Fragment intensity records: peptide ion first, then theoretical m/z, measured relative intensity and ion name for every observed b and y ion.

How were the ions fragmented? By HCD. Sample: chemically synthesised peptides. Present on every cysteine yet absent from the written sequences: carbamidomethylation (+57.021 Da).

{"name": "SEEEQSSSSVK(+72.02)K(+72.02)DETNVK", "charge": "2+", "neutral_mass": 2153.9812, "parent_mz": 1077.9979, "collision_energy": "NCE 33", "MZ": [147.113, 217.082, 246.181, 346.124, 360.224, 461.272, 475.167, 590.314, 603.226, 690.258, 705.341, 905.457, 1105.573, 1204.642, 1291.674, 1378.706, 1465.738, 1552.770], "abundance": [224, 999, 188, 582, 302, 490, 423, 450, 119, 82, 675, 610, 600, 189, 284, 200, 233, 187], "annotation": ["y1", "b2", "y2", "b3", "y3", "y4", "b4", "y5", "b5", "b6", "y6", "y7", "y8", "y9", "y10", "y11", "y12", "y13"]}

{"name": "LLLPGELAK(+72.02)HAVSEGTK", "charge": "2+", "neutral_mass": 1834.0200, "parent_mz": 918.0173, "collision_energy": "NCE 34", "MZ": [147.113, 227.175, 248.160, 305.182, 340.259, 414.714, 434.225, 521.257, 550.291, 606.833, 620.325, 623.376, 671.354, 691.362, 699.865, 748.391, 804.933, 828.421, 1028.537, 1099.574, 1144.672, 1212.658, 1215.710, 1314.778, 1341.701, 1398.722, 1495.775, 1530.853, 1608.859], "abundance": [54, 536, 35, 112, 35, 7, 42, 153, 13, 28, 64, 16, 26, 139, 51, 999, 170, 258, 150, 166, 15, 104, 24, 20, 25, 109, 576, 11, 29], "annotation": ["y1", "b2", "y2", "y3", "b3", "y8++", "y4", "y5", "y10++", "y11++", "y6", "b6", "y12++", "y7", "y13++", "y14++", "y15++", "y8", "y9", "y10", "b10", "y11", "b11", "b12", "y12", "y13", "y14", "b14", "y15"]}

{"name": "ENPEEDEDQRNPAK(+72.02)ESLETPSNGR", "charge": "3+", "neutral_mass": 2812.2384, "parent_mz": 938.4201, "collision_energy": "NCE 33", "MZ": [175.119, 244.093, 530.268, 631.316, 760.358, 864.437, 873.442, 928.466, 960.474, 985.980, 1050.501, 1089.517, 1108.015, 1172.536, 1237.057, 1285.584, 1289.633, 1356.530, 1360.670, 1457.723, 1524.620, 1571.766], "abundance": [247, 255, 953, 761, 999, 109, 421, 628, 914, 115, 249, 820, 447, 549, 274, 881, 363, 133, 119, 102, 163, 69], "annotation": ["y1", "b2", "y5", "y6", "y7", "y15++", "y8", "y16++", "y9", "y17++", "y18++", "y10", "y19++", "y20++", "y21++", "y22++", "y11", "b11", "y12", "y13", "b13", "y14"]}

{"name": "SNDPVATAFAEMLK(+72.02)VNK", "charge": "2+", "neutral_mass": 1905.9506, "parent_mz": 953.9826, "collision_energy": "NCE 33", "MZ": [147.113, 202.082, 261.156, 317.109, 360.224, 414.162, 513.230, 560.340, 584.267, 673.424, 685.315, 756.352, 795.932, 804.465, 933.507, 1004.544, 1151.613, 1222.650, 1323.698, 1394.735, 1493.803, 1590.856], "abundance": [328, 354, 626, 882, 466, 418, 190, 879, 326, 351, 134, 120, 67, 378, 500, 732, 999, 863, 896, 889, 174, 189], "annotation": ["y1", "b2", "y2", "b3", "y3", "b4", "b5", "y4", "b6", "y5", "b7", "b8", "y14++", "y6", "y7", "y8", "y9", "y10", "y11", "y12", "y13", "y14"]}